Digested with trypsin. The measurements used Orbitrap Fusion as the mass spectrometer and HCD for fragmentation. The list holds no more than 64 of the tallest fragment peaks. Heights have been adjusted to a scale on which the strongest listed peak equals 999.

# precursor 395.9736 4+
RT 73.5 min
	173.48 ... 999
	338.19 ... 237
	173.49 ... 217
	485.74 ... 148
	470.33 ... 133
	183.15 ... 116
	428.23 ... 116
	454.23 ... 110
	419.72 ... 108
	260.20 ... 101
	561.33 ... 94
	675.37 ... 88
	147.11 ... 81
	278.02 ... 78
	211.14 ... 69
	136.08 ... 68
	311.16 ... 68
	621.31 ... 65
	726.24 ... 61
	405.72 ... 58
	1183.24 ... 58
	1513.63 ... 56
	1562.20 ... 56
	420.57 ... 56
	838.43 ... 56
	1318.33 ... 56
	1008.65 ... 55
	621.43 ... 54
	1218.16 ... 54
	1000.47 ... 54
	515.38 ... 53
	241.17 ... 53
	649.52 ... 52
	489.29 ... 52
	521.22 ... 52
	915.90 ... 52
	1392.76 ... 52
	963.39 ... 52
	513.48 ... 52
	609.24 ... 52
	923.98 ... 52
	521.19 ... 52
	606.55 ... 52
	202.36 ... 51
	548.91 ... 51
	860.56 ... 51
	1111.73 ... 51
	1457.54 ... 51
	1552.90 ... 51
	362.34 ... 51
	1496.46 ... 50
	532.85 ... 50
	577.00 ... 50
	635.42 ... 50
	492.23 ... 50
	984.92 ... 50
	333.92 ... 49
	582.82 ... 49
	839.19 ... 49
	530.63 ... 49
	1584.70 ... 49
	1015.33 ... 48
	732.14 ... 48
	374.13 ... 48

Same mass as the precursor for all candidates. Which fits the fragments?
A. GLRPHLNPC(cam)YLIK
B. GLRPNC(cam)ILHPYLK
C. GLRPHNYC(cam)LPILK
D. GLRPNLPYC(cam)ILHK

GLRPHNYC(cam)LPILK, choice C. b and y ion matches: 3 for A, 2 for B, 8 for C and 1 for D.

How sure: secure, 99%
What each peak is: y1 (147.11), y2 (260.20), y4 (470.33), b5 (561.33), b6 (675.37), b6++ (338.19), b7 (838.43), b7++ (419.72), imm Y (136.08)